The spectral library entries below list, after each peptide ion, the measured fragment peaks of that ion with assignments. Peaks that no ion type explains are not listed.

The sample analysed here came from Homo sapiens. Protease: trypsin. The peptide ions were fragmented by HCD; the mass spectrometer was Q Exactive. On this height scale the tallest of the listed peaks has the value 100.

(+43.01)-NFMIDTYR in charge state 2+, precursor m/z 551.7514
- peak 667.340 100 = y5
- peak 158.056 87 = b1
- peak 120.081 65 = imm(F)
- peak 798.380 63 = y6
- peak 554.256 63 = y4
- peak 305.124 59 = b2
- peak 136.076 54 = imm(Y)
- peak 439.229 40 = y3
- peak 945.446 35 = y7
- peak 175.119 33 = y1
- peak 392.197 18 = int(FMI)
- peak 436.165 15 = b3
- peak 330.166 14 = int(IDT)
- peak 130.061 12 = a1
- peak 158.092 11 = y1-NH3
- peak 277.129 11 = a2
- peak 321.156 9 = y2-NH3
- peak 312.155 9 = int(IDT-H2O)
- peak 419.137 8 = b3-NH3
- peak 288.098 7 = b2-NH3
- peak 338.183 7 = y2
- peak 229.118 6 = int(ID)
- peak 360.158 5 = int(MID)
Confidence: fairly high

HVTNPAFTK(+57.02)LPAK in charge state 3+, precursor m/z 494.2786
- peak 452.224 100 = b4
- peak 110.071 49 = imm(H)
- peak 120.080 47 = imm(F)
- peak 237.134 42 = b2
- peak 861.517 37 = y7
- peak 209.139 36 = a2
- peak 315.203 27 = y3
- peak 169.097 24 = int(PA)
- peak 275.142 22 = b5(2+)
- peak 141.102 22 = int(PA-CO)
- peak 147.113 20 = y1
- peak 714.451 20 = y6
- peak 129.102 19 = y1-H2O
- peak 434.214 16 = b4-H2O
- peak 620.312 16 = b6
- peak 130.086 15 = y1-NH3
- peak 310.660 15 = b6(2+)
- peak 488.276 13 = parent-H2O(3+)
- peak 428.289 10 = y4
- peak 218.149 8 = y2
- peak 613.409 8 = y5
- peak 547.323 7 = int(FTK(+57.02)L)
- peak 431.263 7 = y7(2+)
- peak 338.183 6 = b3
- peak 622.855 6 = y11(2+)
- peak 515.309 5 = y9(2+)
- peak 400.255 5 = int(TK(+57.02)L)
- peak 424.227 5 = a4
- peak 767.380 4 = b7
- peak 287.171 4 = int(TK(+57.02))
- peak 417.213 3 = int(PAFT)
- peak 200.139 3 = y2-H2O
- peak 583.821 3 = b10(2+)
- peak 216.098 3 = int(TN)
Confidence: fairly high